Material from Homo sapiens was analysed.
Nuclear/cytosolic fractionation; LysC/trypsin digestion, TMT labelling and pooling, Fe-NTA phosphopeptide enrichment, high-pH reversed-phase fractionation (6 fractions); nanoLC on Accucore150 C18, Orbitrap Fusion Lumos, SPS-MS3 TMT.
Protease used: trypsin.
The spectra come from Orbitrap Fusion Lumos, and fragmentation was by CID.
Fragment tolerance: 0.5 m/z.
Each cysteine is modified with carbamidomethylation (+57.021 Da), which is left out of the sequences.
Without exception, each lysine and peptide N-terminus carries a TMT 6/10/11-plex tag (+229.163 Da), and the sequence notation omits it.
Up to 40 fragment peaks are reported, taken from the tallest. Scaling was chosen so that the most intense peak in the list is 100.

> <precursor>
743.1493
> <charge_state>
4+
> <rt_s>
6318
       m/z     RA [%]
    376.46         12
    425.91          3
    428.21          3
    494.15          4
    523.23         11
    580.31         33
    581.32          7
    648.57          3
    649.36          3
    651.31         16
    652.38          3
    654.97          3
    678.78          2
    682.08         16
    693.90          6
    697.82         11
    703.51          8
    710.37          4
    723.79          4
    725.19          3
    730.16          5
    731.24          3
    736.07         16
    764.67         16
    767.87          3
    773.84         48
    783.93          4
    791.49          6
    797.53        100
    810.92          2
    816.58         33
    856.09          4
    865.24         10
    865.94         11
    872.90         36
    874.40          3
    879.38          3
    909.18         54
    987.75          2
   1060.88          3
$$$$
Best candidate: WPRTPKEEAQS[Phospho]LEDLAGFK
How sure: 0.70
Also possible: WPRT[Phospho]PKEEAQSLEDLAGFK (0.20)
The fragments leave the site open.
Protein: Proliferation marker protein Ki-67 (MKI67, P46013)
Peaks accounted for, taking the likeliest candidate: 797.53 (b16(3+)), 773.84 (b15(3+)), 580.31 (y3), 816.58 (b17(3+)), 764.67 (y5 or b16-H3PO4(3+)), 736.07 (b14(3+) or y11-NH3(2+)), 651.31 (y4), 376.46 (y1), 697.82 (b13(3+)), 523.23 (y2), 581.32 (y3 M+1), 879.38 (y6)